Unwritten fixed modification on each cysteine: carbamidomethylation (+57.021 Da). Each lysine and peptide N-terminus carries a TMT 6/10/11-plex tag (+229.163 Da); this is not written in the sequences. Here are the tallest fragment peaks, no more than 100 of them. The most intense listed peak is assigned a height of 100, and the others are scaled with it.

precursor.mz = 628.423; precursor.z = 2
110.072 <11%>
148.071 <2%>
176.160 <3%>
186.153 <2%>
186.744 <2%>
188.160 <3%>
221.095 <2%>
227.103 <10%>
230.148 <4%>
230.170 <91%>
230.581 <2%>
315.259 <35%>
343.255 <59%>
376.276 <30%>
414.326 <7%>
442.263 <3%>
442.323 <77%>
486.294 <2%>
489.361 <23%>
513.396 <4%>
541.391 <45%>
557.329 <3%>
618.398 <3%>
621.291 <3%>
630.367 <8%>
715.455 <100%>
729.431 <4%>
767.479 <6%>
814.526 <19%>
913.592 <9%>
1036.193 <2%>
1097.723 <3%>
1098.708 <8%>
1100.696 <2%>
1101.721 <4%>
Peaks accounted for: internal PE 227.103, cleaved tag 230.170, a1 315.259, b1 343.255, y1 376.276, a2 414.326, b2 442.323, y2 489.361, a3 513.396, b3 541.391, y3 618.398, y4 715.455, b5 767.479, y5 814.526, y6 913.592
Peptide matches:
* IVVPEIK - 99%
Theoretical neutral mass: 1254.8317 Da | Explained intensity: 88% | Bond coverage: 6 of 6 | Protein: Calcium/calmodulin-dependent protein kinase kinase 2 (CAMKK2, Q96RR4) | Neutral mass: 1254.831 Da

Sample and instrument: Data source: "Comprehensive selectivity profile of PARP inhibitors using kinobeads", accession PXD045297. This sample is of Homo sapiens origin. Kinobeads competition pull-down with PARP inhibitors (olaparib, talazoparib, niraparib) in a lysate mix of human cell lines and placenta, in a 9-point dose-response with TMT quantification. The aim is to find kinase off-targets of each inhibitor. Protein cleavage by trypsin.